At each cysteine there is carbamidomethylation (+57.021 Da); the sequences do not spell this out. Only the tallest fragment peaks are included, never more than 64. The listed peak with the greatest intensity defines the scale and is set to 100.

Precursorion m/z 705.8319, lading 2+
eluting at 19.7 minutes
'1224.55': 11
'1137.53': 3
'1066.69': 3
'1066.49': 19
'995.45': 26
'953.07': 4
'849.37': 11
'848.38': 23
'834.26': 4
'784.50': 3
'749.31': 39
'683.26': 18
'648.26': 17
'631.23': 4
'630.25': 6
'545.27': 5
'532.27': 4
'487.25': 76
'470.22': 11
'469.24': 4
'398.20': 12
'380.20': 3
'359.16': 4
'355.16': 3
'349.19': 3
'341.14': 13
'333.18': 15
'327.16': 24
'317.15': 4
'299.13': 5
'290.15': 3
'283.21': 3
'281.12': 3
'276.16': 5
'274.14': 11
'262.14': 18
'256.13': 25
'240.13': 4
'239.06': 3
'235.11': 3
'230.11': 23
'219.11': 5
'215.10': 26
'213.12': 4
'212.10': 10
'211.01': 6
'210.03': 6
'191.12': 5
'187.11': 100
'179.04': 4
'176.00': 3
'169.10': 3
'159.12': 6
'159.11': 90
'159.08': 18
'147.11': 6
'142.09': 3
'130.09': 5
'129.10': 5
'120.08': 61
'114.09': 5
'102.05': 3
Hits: {"SVSAAFVTCPN(+0.98)EK": "almost certain, 99%"}
Modified residues: deamidation on N11
Chemical formula: C60H95N15O22S
Calculated monoisotopic mass: 1409.6497 Da
Precursor error: -0.3 ppm
Cleavages seen: 9 of 12
Source protein: Protein CutA (CUTA, O60888)
Organism: Homo sapiens
Assignments: 147.11 -> y1 | 276.16 -> y2 | 648.26 -> y5 | 749.31 -> y6 | 848.38 -> y7 | 995.45 -> y8 | 1066.49 -> y9 | 1137.53 -> y10 | 1224.55 -> y11 | 187.11 -> b2 | 274.14 -> b3 | 129.10 -> y1-H2O | 130.09 -> y1-NH3 | 470.22 -> y4-H2O | 630.25 -> y5-H2O | 631.23 -> y5-NH3 | 169.10 -> b2-H2O | 256.13 -> b3-H2O | 327.16 -> b4-H2O | 398.20 -> b5-H2O | 545.27 -> b6-H2O | 159.11 -> a2 | 159.08 -> int SA | 191.12 -> int AF-CO | 212.10 -> int SAA-H2O | 219.11 -> int AF | 230.11 -> int SAA | 290.15 -> int AAF | 102.05 -> imm. E | 120.08 -> imm. F

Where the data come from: Biological source: Homo sapiens. Sample details: run type: fraction series; material: post-mortem brain tissue; clinical group: dementia; fraction: ERLIC fraction 25. Fragmented using HCD.